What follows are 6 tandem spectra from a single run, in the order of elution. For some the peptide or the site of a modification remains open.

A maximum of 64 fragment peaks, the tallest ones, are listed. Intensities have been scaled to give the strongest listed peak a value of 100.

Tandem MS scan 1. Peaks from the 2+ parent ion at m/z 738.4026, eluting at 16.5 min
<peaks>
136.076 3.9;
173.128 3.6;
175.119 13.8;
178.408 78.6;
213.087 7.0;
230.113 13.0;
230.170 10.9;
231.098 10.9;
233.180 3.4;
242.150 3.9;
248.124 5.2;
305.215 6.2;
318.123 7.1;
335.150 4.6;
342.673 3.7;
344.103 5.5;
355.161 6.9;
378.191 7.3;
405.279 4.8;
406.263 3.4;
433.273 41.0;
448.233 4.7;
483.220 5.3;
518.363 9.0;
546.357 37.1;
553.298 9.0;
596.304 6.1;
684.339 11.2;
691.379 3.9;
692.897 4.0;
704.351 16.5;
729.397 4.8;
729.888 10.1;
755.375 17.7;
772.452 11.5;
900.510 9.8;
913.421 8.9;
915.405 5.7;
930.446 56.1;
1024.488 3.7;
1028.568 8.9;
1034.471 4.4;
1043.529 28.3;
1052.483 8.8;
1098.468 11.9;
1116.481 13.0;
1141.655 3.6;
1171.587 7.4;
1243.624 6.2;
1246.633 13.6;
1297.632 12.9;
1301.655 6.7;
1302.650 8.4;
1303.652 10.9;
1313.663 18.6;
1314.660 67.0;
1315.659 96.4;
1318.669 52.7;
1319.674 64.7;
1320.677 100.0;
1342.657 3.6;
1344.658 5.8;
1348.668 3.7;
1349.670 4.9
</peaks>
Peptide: [+304.2071]-QLPEQQLC[+57.0215]R 99%
Fragment matches:
- 175.12: y1
- 305.22: whole tag
- 318.12: y2-NH3
- 335.15: y2
- 355.16: internal-PEQ
- 405.28: a1
- 433.27: b1
- 448.23: y3
- 483.22: internal-PEQQ
- 518.36: a2
- 546.36: b2
- 596.30: internal-PEQQL
- 704.35: y5
- 729.40: p-H2O(2+)
- 729.89: p-NH3(2+)
- 772.45: b4
- 900.51: b5
- 913.42: y7-NH3
- 930.45: y7
- 1028.57: b6
- 1043.53: y8
- 1141.66: b7

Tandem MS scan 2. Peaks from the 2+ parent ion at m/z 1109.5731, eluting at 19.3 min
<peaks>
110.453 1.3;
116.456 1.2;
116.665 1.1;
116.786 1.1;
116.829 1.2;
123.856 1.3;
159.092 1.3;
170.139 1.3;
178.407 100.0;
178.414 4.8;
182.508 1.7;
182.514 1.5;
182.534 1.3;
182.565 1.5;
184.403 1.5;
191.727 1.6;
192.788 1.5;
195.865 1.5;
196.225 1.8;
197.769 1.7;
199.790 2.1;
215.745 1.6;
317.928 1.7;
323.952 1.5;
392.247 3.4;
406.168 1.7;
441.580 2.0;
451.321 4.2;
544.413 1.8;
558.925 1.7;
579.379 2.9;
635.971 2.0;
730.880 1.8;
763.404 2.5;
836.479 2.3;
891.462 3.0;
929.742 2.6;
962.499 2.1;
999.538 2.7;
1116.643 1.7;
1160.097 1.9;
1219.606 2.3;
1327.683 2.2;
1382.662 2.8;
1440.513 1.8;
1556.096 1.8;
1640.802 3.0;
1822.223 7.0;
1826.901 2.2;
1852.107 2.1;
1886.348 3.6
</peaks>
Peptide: [+304.2071]-SWGQQAQEYQEQK[+304.2071] 99%
Fragment matches:
- 159.09: imm. W
- 392.25: b1
- 451.32: y1
- 579.38: y2
- 763.40: b4
- 836.48: y4
- 891.46: b5
- 962.50: b6
- 999.54: y5
- 1219.61: b8
- 1327.68: y8
- 1382.66: b9
- 1640.80: y11
- 1826.90: y12

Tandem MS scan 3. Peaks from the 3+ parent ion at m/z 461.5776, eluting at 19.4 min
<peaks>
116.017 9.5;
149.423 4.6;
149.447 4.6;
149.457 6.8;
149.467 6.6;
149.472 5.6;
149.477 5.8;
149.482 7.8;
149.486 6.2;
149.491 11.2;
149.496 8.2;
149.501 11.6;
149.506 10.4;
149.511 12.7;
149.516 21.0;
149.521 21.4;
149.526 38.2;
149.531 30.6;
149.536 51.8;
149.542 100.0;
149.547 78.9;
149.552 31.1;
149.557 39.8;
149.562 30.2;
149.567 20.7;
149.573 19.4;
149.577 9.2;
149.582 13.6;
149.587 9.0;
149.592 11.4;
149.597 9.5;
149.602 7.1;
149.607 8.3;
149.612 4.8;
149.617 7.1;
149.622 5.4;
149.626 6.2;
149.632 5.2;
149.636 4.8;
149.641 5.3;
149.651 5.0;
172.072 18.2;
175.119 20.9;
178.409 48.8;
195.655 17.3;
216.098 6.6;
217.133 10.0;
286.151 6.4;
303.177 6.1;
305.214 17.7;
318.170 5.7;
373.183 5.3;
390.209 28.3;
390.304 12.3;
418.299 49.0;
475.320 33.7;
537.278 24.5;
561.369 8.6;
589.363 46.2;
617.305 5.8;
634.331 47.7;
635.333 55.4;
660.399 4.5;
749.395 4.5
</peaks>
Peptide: [+304.2071]-IGNC[+57.0215]PFSQR 99%
Fragment matches:
- 175.12: y1
- 286.15: y2-NH3
- 303.18: y2
- 305.21: whole tag
- 373.18: y3-NH3
- 390.21: y3
- 390.30: a1
- 418.30: b1
- 475.32: b2
- 537.28: y4
- 561.37: a3
- 589.36: b3
- 617.31: y5-NH3
- 634.33: y5
- 749.40: b4

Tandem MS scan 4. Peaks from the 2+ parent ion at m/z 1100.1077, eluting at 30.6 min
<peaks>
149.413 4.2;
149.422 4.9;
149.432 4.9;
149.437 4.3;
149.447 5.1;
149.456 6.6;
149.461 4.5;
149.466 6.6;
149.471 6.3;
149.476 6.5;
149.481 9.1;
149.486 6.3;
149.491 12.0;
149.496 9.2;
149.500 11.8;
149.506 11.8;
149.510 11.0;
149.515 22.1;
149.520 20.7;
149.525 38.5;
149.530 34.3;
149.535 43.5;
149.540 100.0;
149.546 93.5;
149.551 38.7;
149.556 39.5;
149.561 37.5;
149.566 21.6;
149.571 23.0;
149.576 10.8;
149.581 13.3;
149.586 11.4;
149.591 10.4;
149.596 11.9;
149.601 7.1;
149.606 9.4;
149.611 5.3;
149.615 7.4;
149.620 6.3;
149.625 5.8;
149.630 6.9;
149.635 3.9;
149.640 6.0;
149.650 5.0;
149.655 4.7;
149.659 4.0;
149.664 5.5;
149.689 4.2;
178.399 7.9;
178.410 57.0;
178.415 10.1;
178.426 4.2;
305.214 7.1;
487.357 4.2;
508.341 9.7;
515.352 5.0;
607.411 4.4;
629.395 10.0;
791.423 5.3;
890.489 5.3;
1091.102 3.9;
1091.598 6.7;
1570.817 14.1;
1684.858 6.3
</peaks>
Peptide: [+304.2071]-VGSQDVSLESSQAVGK[+304.2071] 75%
Fragment matches:
- 305.21: whole tag
- 508.34: y2
- 607.41: y3
- 791.42: b5
- 890.49: b6
- 1091.10: p-H2O(2+)
- 1091.60: p-NH3(2+)

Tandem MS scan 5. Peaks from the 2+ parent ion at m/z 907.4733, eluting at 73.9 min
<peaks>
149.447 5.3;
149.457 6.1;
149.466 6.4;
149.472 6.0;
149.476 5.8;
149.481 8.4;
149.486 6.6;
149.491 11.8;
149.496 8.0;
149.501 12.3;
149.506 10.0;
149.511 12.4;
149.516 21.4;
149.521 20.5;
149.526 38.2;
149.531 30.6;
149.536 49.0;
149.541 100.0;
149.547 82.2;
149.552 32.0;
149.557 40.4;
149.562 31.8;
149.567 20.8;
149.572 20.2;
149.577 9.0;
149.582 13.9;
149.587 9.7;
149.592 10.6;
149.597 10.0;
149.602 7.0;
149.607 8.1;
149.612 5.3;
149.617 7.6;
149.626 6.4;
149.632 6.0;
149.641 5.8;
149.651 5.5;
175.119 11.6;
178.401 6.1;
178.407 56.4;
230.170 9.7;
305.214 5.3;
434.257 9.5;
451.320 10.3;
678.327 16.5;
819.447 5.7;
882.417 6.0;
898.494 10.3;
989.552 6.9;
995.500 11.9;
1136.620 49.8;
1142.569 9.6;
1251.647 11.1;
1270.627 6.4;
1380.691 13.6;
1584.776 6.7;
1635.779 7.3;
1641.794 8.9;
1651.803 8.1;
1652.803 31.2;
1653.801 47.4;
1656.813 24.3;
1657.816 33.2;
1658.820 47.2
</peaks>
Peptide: [+304.2071]-EEDFGLFQLAGQR 90%
Fragment matches:
- 175.12: y1
- 305.21: whole tag
- 434.26: b1
- 678.33: b3
- 819.45: y7
- 882.42: b5
- 989.55: y9
- 995.50: b6
- 1136.62: y10
- 1142.57: b7
- 1251.65: y11
- 1270.63: b8
- 1380.69: y12

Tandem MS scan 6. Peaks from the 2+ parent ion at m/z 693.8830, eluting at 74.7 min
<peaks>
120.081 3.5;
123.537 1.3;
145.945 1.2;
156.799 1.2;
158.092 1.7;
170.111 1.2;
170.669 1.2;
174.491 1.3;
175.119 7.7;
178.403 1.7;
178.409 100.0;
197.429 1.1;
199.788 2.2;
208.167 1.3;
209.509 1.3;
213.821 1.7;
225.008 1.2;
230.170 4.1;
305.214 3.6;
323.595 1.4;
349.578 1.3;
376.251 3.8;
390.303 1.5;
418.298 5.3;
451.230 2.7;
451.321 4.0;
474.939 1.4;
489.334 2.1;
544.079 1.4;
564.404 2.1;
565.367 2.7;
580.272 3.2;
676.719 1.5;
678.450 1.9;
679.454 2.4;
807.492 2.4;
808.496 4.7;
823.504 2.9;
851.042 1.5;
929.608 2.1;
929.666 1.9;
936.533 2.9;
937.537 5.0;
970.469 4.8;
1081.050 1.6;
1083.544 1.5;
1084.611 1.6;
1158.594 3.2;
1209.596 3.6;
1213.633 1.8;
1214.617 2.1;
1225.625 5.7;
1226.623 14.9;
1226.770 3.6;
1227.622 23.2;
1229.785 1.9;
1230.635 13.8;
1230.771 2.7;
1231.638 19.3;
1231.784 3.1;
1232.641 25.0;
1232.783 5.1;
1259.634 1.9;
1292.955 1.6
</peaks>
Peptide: [+304.2071]-LFLEEFER 90%
Fragment matches:
- 120.08: imm. F
- 158.09: y1-NH3
- 175.12: y1
- 305.21: whole tag
- 390.30: a1
- 418.30: b1
- 451.23: y3
- 565.37: b2
- 580.27: y4
- 678.45: b3
- 807.49: b4
- 936.53: b5

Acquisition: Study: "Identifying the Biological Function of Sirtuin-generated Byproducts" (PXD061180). Organism(s): Homo sapiens. The study asks whether O-acetyl-ADP-ribose, a byproduct of sirtuin deacetylation, and related metabolites bind proteins. HCT116 cell lysates were treated with water or each metabolite, heated over a temperature gradient, and the soluble proteome was quantified in one TMTpro multiplex using a proteome integral solubility (PISA) assay. The runs are basic reversed-phase fractions of that single multiplex. Sample details: strain: HCT116; material: cell lysate; extract: soluble fraction after 48-58 °C heat gradient; multiplexed treatments: water control, O-acetyl-ADP-ribose, ADP-ribose, nicotinamide, NAD, AMP (1 mM each). Protease: trypsin. MS/MS on Orbitrap Fusion Lumos, fragmentation by HCD.